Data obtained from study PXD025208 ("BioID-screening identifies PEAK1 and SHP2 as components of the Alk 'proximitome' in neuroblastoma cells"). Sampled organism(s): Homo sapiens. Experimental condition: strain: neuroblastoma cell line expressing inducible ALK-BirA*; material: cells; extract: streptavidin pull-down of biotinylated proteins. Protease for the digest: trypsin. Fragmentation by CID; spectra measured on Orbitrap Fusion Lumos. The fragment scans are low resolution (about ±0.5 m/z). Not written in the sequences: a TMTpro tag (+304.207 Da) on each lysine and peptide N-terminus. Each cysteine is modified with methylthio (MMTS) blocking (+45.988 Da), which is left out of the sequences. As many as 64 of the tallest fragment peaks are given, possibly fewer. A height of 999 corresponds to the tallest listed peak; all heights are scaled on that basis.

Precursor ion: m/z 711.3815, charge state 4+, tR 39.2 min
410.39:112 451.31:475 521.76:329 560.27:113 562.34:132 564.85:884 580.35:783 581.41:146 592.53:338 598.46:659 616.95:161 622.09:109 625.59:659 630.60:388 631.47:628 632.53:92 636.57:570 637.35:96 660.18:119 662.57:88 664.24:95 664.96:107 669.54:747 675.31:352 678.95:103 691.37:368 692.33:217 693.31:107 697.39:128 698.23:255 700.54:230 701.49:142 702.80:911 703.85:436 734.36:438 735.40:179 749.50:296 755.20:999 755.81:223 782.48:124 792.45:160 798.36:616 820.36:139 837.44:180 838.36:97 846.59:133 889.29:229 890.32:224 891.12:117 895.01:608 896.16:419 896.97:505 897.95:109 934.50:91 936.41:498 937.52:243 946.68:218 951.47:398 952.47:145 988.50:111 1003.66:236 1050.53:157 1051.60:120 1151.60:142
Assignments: 451.31 -> y1, 580.35 -> y2, 837.44 -> y4, 951.47 -> y5, 1050.53 -> y6, 1151.60 -> y7, 636.57 -> y11³⁺, 562.34 -> b3, 734.36 -> b5, 936.41 -> b7, 521.76 -> b10³⁺, 846.59 -> b11²⁺, 564.85 -> b11³⁺, 896.97 -> b12²⁺, 598.46 -> b12³⁺, 946.68 -> b13²⁺, 631.47 -> b13³⁺, 1003.66 -> b14²⁺, 669.54 -> b14³⁺, 798.36 -> b17³⁺, 820.36 -> y4-NH3, 581.41 -> y2 iso1, 735.40 -> b5 iso1, 838.36 -> y4 iso1, 937.52 -> b7 iso1, 952.47 -> y5 iso1, 1051.60 -> y6 iso1
Proposed peptide: GSLGDSDGKHETVNQEEK, 0.99
Modifications: only the fixed ones
Mass error: +1.5 ppm
Intensity explained: 51%
Backbone bonds with an ion: 10 of 17
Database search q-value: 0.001
Protein's organism: Homo sapiens
Residues whose order the peaks leave open: G1-L3, G4-D5, S6-D7, G8-H10, Q15-E16